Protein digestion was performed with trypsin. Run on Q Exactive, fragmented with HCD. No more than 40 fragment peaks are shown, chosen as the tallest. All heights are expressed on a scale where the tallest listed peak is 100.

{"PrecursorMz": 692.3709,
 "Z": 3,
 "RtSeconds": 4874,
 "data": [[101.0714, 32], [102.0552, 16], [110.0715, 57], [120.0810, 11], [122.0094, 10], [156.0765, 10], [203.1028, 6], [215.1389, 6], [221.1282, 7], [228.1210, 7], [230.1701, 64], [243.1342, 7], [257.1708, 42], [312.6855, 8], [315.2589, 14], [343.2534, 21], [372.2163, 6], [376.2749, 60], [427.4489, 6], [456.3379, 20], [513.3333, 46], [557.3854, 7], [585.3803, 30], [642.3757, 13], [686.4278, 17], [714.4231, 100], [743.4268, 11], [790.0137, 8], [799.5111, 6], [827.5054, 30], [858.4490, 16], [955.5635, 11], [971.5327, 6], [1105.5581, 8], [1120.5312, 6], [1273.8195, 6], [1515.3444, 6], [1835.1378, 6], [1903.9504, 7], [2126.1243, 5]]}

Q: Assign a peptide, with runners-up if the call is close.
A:
  [TMT6plex]-ILEEIQC[Methylthio]LDTEHK[TMT6plex] (prob. 99%)

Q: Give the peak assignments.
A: immonium Q = 101.0714, immonium E = 102.0552, immonium H = 110.0715, internal LE-CO = 215.1389, intact tag = 230.1701, internal LE = 243.1342, y2^2 = 257.1708, y3-H2O^2 = 312.6855, a1 = 315.2589, b1 = 343.2534, y4^2 = 372.2163, y1 = 376.2749, b2 = 456.3379, y2 = 513.3333, a3 = 557.3854, b3 = 585.3803, y3 = 642.3757, a4 = 686.4278, b4 = 714.4231, y4 = 743.4268, a5 = 799.5111, b5 = 827.5054, y5 = 858.4490, b6 = 955.5635, y6 = 971.5327, y7 = 1120.5312

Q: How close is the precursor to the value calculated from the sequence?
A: m/z calculated: 692.3688. Resulting error: +3.1 ppm.